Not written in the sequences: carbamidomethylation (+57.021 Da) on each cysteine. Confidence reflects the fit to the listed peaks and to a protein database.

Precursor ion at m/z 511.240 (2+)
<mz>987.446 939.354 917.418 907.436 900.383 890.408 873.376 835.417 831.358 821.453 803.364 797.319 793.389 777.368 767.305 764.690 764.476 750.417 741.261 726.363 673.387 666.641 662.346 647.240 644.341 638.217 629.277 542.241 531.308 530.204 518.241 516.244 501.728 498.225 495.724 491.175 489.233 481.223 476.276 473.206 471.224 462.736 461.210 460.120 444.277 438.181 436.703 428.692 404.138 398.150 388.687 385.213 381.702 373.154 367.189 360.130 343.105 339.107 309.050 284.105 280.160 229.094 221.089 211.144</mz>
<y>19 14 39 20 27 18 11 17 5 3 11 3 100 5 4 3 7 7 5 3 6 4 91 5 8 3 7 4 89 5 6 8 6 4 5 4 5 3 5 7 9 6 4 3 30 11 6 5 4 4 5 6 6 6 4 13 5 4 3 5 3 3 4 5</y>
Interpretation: NNMMSPTVK [confident, 99%]
Molecular formula: C41H72N12O14S2 | Protein: Eukaryotic translation initiation factor 3 subunit L (PDIGIT_LOCUS13598, A0A9W4USP4) | Position in protein: 368-376 | Order not shown by the fragments: P6-K9
Matched peaks: 229.094 b2 | 343.105 b3-NH3 | 360.130 b3 | 388.687 y7-NH3(2+) | 444.277 y4 | 491.175 b4 | 531.308 y5 | 644.341 y6-H2O | 662.346 y6 | 793.389 y7 | 890.408 y8-NH3 | 907.436 y8

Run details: This sample is of Periconia digitata origin. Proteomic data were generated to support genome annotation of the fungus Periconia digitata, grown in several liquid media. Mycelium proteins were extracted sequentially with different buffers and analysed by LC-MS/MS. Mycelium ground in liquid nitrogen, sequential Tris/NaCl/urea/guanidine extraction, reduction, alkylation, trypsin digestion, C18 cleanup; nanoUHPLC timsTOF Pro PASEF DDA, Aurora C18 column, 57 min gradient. Sample conditions: strain: Y3 (CNCM I-4278); material: mycelium. Enzyme used for proteolysis: trypsin. MS instrument: timsTOF Pro.